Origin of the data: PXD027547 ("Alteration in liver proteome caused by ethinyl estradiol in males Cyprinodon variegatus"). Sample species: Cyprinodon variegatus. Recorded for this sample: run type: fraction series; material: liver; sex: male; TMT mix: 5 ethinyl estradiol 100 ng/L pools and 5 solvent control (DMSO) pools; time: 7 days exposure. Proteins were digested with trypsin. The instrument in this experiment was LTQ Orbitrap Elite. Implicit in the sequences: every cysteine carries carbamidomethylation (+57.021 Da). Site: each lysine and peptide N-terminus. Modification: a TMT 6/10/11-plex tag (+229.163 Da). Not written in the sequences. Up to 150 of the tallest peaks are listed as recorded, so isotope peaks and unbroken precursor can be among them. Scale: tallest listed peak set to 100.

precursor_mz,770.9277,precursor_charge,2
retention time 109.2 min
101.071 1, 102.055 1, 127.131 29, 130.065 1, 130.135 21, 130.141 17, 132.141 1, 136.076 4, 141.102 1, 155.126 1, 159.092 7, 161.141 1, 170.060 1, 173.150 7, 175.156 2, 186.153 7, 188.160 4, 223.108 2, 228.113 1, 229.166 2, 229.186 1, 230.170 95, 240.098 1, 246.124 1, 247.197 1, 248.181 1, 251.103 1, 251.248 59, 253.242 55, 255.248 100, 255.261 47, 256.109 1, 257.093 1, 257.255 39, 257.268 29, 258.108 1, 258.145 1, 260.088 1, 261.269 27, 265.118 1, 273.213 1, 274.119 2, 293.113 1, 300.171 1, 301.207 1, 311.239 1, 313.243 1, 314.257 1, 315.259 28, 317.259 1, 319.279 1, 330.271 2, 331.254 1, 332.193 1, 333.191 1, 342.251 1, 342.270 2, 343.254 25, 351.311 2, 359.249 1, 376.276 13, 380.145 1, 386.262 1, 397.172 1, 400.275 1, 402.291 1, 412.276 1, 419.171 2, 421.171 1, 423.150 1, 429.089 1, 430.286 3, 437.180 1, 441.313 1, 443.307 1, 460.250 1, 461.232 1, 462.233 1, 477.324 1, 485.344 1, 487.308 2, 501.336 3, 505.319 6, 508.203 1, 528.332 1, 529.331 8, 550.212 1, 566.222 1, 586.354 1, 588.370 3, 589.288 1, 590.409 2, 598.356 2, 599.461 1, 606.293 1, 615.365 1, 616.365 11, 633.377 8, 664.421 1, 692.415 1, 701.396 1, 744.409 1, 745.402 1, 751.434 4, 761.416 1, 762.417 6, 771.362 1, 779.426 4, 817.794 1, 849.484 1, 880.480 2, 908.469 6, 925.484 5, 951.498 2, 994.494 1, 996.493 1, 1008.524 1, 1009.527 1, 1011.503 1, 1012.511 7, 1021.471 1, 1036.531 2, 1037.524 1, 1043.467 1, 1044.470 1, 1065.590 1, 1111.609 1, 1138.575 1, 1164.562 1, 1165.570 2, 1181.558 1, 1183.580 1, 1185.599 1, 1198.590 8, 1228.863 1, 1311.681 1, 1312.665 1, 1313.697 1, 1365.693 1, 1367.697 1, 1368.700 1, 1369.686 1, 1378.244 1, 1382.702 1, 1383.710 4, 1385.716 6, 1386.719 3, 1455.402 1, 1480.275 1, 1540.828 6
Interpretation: IWSYEQEK
Chance of being right: 99%
Next best: none close
Modifications: only the fixed ones; Molecular formula: C66[13C]8H111N13[15N]2O20; Precursor mass error: +4.5 ppm; Explained intensity: 42%; Bond coverage: 7 of 7; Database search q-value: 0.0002; Species: Cyprinodon variegatus; Measured neutral mass: 1539.841 Da
Peak identities: 230.170 (intact tag), 127.131 (reporter), 315.259 (a1), 343.254 (b1), 130.135 (reporter), 130.141 (reporter), 376.276 (y1), 616.365 (b3), 1198.590 (y7), 633.377 (y3), 529.331 (b2), 159.092 (immonium W), 1012.511 (y6), 505.319 (y2), 908.469 (b5), 762.417 (y4), 925.484 (y5), 751.434 (a4), 779.426 (b4), 136.076 (immonium Y), 588.370 (a3), 501.336 (a2), 880.480 (a5), 598.356 (b3-18), 1165.570 (b7), 1036.531 (b6), 487.308 (y2-18), 419.171 (int. WSY-18), 761.416 (b4-18), 380.145 (int. SYE), 1181.558 (y7-17), 744.409 (y4-18), 101.071 (immonium Q), 566.222 (int. WSYE), 615.365 (y3-18), 421.171 (int. YEQ), 994.494 (y6-18), 437.180 (int. WSY), 359.249 (y1-17), 550.212 (int. YEQE), 102.055 (immonium E), 508.203 (int. SYEQ)